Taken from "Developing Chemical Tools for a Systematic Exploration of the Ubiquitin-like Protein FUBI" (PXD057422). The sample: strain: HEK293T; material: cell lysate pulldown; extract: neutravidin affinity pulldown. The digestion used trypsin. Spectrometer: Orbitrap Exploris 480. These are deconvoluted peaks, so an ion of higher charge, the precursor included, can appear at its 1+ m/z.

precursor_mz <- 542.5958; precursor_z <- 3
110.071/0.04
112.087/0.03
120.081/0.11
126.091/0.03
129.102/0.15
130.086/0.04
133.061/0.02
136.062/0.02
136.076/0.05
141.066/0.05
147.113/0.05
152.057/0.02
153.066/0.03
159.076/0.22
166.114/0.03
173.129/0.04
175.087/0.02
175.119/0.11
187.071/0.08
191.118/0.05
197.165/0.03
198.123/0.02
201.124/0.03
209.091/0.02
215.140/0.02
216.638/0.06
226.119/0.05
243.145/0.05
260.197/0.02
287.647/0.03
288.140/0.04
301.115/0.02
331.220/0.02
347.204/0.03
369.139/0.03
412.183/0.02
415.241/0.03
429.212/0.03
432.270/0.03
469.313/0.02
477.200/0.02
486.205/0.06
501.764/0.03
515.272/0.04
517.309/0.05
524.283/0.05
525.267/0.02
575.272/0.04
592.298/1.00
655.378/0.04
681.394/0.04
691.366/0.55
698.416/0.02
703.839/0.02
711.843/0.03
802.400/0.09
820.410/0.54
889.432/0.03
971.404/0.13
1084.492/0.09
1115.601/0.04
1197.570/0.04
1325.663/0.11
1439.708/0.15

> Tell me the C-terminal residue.
Arginine [R].

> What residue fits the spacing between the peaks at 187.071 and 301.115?
Peak-to-peak difference 114.044; matches asparagine (N), residue mass 114.043.

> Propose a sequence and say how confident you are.
DANKLLC(+47.98)EVC(+57.02)TRR 0.90

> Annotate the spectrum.
175.12 is y1, 331.22 is y2, 166.11 is y2^2, 432.27 is y3, 216.64 is y3^2, 592.30 is y4, 691.37 is y5, 820.41 is y6, 971.40 is y7, 486.21 is y7^2, 1084.49 is y8, 1197.57 is y9, 1325.66 is y10, 1439.71 is y11, 187.07 is b2, 301.12 is b3, 429.21 is b4, 655.38 is b6, 415.24 is y3-17, 575.27 is y4-17, 287.65 is y4-18^2, 288.14 is y4-17^2, 802.40 is y6-18, 477.20 is y7-18^2, 711.84 is y11-17^2, 412.18 is b4-17, 524.28 is b5-18, 525.27 is b5-17, 159.08 is a2, 243.15 is int. NK, 469.31 is int. NKLL, 112.09 is imm. R-17

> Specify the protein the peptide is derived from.
Ubiquitin carboxyl-terminal hydrolase 16 (USP16, Q9Y5T5), residues 648 to 660.

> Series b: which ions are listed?
b2, b3, b4 and b6.

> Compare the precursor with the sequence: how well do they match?
The calculated value is m/z 542.5960, and the resulting error is -0.3 ppm.